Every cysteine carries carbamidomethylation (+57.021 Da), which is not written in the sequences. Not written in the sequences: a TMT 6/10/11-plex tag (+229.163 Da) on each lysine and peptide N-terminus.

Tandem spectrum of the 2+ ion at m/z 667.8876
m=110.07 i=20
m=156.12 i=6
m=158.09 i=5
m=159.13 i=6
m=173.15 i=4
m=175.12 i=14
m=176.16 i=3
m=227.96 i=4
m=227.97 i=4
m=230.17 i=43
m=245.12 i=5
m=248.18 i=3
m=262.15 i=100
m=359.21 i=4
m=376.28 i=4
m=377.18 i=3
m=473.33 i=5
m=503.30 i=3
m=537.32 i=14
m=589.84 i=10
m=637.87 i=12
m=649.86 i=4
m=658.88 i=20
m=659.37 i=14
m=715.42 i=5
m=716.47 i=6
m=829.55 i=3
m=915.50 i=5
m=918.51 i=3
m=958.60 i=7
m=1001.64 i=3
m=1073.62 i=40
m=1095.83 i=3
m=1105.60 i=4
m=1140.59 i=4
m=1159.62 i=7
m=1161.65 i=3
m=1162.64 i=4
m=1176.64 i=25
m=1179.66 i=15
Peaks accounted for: 175.12 -> y1 | 262.15 -> y2 | 377.18 -> y3 | 359.21 -> b1 | 716.47 -> b2 | 829.55 -> b3 | 958.60 -> b4 | 1073.62 -> b5 | 537.32 -> b5++ | 158.09 -> y1-NH3 | 245.12 -> y2-NH3 | 658.88 -> precursor-H2O++ | 659.37 -> precursor-NH3++ | 715.42 -> internal KLED | 230.17 -> cleaved tag
Peptide call: EKLEDSR [almost certain]
PTMs: only the fixed ones
Chemical formula: C51[13C]8H101N13[15N]2O19
Precursor error: -0.1 ppm
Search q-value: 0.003
Taxon: Drosophila melanogaster

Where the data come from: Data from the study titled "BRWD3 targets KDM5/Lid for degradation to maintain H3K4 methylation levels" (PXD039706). Sample species: Drosophila melanogaster. The sample: material: embryos; time: 18-24 h after egg laying; extract: anti-HA immunoprecipitation; mixed conditions: BRWD3-HA IP and Oregon-R control IP, 3 replicates each. Proteolysis: trypsin. MS instrument: Orbitrap Fusion | fragmentation: HCD.